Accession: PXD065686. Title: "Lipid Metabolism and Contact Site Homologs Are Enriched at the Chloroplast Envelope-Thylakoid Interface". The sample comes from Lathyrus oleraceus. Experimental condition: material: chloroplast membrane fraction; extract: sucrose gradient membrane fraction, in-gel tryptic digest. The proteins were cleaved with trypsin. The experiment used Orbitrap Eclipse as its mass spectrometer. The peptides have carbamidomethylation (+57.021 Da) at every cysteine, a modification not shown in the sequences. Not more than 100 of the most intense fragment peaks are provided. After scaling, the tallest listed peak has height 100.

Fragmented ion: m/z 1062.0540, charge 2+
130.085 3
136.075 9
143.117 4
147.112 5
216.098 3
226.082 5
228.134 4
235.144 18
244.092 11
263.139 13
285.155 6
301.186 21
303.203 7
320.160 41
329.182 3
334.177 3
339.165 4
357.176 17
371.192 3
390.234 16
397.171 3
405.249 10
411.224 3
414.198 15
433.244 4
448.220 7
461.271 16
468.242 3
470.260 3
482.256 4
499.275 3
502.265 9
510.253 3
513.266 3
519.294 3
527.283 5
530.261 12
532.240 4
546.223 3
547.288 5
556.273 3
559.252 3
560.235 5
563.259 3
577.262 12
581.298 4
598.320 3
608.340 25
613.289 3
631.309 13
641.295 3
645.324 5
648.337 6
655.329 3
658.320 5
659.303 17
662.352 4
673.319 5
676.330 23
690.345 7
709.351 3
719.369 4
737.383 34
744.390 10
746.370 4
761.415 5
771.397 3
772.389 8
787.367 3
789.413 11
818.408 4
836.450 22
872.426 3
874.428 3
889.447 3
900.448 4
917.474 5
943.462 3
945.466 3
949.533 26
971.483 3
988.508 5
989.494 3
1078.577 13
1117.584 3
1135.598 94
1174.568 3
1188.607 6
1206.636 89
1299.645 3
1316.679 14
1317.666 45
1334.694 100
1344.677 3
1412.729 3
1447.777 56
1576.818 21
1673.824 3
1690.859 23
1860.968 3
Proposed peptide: VYGLNEIQAGELVEFASGVK [confident]
Matched intensity: 82%
Order taken from the database: V1-Y2, G18-V19
Marked peaks: 1334.694 -> y13, 1135.598 -> y11, 1206.636 -> y12, 1447.777 -> y14, 1317.666 -> y13-NH3, 320.160 -> b3, 737.383 -> y7, 949.533 -> y9, 608.340 -> y6, 676.330 -> b6, 1690.859 -> y16, 836.450 -> y8, 1576.818 -> y15, 235.144 -> a2, 659.303 -> b6-NH3, 357.176 -> LNE internal, 390.234 -> y4, 461.271 -> y5, 414.198 -> GLNE internal, 1316.679 -> y13-H2O, 1078.577 -> y10, 263.139 -> b2, 530.261 -> b5-NH3, 244.092 -> NE internal, 789.413 -> b7, 405.249 -> a4, 136.075 -> Imm-Y, 772.389 -> b7-NH3, 303.203 -> y3, 448.220 -> YGLN internal, 648.337 -> a6, 285.155 -> GLN internal, 988.508 -> b9, 761.415 -> a7, 547.288 -> b5, 917.474 -> b8, 226.082 -> NE-H2O internal, 147.112 -> y1, 658.320 -> b6-H2O, 719.369 -> y7-H2O, 900.448 -> b8-NH3, 433.244 -> b4, 228.134 -> LN internal, 339.165 -> LNE-H2O internal, 470.260 -> LNEI internal, 1860.968 -> y18, 371.192 -> EIQ internal, 971.483 -> b9-NH3, 334.177 -> YGL internal, 1174.568 -> b11, 130.085 -> y1-NH3, 216.098 -> ASG internal, 1117.584 -> y11-H2O, 771.397 -> b7-H2O, 1673.824 -> y16-NH3, 519.294 -> a5